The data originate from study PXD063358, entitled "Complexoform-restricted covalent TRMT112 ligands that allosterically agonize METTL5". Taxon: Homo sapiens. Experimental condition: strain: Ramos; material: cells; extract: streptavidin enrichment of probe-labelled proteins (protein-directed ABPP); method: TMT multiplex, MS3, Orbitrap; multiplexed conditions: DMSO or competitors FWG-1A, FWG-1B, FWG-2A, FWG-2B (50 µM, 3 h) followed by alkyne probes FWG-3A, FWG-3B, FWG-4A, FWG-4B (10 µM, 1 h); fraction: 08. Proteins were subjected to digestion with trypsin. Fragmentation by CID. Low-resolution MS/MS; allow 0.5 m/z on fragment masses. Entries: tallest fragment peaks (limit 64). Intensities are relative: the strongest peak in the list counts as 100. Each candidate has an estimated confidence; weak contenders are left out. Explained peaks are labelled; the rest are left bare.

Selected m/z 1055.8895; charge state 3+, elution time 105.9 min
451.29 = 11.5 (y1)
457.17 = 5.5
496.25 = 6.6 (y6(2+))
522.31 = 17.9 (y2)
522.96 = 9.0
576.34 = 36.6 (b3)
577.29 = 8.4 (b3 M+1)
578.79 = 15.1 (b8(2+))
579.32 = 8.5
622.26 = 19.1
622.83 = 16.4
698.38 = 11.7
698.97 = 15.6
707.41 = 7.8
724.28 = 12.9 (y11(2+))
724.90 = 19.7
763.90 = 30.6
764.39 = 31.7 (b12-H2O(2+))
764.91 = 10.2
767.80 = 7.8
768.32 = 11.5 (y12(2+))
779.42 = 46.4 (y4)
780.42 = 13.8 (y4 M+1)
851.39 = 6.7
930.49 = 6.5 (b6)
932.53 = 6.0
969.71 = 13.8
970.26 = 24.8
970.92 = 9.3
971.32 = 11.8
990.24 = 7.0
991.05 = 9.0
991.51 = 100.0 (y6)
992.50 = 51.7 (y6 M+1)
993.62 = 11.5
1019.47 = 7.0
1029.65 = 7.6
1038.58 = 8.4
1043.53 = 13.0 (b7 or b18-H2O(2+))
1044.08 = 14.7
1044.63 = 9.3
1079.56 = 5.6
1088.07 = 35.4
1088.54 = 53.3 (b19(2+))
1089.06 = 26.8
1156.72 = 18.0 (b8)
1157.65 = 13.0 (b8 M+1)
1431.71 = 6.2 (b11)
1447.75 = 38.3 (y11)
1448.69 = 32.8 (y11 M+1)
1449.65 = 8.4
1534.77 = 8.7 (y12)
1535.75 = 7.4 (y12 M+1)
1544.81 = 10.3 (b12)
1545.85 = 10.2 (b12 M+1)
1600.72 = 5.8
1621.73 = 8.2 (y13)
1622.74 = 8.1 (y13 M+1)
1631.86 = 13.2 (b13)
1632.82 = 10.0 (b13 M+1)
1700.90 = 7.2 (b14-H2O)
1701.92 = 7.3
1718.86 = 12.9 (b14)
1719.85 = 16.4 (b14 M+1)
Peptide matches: {"(+304.21)-SAIPEQIISSTLSSPSSNAPDPC(+57.02)AK(+304.21)": "99%"}
Modified residues: a TMTpro tag on the N-terminus, carbamidomethylation on C23 and a TMTpro tag on K25 | Formula: C123[13C]14H227N31[15N]4O47S | Calculated monoisotopic mass: 3164.6520 Da | Error: -1.7 ppm | Share of listed intensity explained: 62% | Backbone bonds with an ion: 11 of 24 | Measured neutral mass: 3164.647 Da | Order taken from the database: S1-I3, P4-Q6, S9-T11, P15-A19, P20-D21, P22-C23